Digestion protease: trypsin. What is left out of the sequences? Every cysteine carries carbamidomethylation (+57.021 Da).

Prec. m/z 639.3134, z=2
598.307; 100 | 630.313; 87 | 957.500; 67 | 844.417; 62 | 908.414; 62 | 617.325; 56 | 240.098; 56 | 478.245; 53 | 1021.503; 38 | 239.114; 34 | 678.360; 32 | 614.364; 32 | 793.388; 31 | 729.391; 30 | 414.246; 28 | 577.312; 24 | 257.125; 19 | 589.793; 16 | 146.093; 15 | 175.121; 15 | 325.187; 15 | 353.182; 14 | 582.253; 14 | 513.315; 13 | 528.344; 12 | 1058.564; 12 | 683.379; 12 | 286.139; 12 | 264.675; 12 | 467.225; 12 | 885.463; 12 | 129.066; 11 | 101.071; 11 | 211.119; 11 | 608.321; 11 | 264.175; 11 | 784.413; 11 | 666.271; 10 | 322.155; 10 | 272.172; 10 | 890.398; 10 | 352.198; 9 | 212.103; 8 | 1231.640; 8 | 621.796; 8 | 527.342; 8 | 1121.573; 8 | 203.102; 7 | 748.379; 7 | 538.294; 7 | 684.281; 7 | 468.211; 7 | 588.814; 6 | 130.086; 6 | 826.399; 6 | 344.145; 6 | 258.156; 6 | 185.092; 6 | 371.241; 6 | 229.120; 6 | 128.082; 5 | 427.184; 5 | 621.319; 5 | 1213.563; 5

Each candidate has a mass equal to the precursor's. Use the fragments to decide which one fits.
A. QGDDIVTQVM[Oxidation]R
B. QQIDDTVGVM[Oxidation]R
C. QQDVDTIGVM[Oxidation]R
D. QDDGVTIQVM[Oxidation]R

The answer is B.

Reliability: confident
Identified fragments:
y1	175.121
y2	322.155
y4	478.245
y5	577.312
y6	678.360
y7	793.388
y8	908.414
y9	1021.503
b2	257.125
y2-64	258.156
y4-64	414.246
y5-64	513.315
y6-64	614.364
y7-64	729.391
y8-64	844.417
y8-18	890.398
y9-64	957.500
b2-18	239.114
b2-17	240.098
b3-18	352.198
b3-17	353.182
b4-18	467.225
b4-17	468.211
b5-18	582.253
b6-17	684.281
a1	101.071
precursor-18^2	630.313
internal ID	229.120
internal IDD	344.145